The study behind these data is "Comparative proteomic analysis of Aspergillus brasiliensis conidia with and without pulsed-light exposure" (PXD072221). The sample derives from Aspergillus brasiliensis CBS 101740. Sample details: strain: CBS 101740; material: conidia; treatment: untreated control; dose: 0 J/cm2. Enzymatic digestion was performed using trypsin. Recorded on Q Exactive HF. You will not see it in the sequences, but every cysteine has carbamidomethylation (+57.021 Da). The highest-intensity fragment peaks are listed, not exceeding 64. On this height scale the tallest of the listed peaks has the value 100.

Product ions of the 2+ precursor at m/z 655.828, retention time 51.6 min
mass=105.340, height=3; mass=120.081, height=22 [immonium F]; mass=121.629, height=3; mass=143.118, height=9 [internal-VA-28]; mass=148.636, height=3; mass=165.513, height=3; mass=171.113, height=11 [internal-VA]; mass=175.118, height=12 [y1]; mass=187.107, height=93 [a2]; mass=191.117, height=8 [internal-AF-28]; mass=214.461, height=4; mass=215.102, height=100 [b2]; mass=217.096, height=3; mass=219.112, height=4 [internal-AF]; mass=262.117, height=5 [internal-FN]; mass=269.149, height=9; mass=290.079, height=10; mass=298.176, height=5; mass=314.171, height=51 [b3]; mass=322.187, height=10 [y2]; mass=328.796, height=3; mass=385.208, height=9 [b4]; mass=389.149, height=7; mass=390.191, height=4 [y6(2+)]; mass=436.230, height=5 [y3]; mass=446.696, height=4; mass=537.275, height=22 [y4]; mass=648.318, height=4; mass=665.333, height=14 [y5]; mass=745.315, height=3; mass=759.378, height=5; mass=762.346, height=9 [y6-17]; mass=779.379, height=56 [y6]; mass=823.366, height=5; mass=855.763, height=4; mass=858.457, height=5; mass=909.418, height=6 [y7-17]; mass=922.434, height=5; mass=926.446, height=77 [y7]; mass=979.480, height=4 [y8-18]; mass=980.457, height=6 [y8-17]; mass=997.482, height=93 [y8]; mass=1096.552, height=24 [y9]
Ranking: {"DVVAFNQTNFR": "99%"}
Mods: none
Calculated monoisotopic mass: 1309.6415 Da
Measured neutral mass: 1309.641 Da
Order not fixed by the main ion series: D1-V2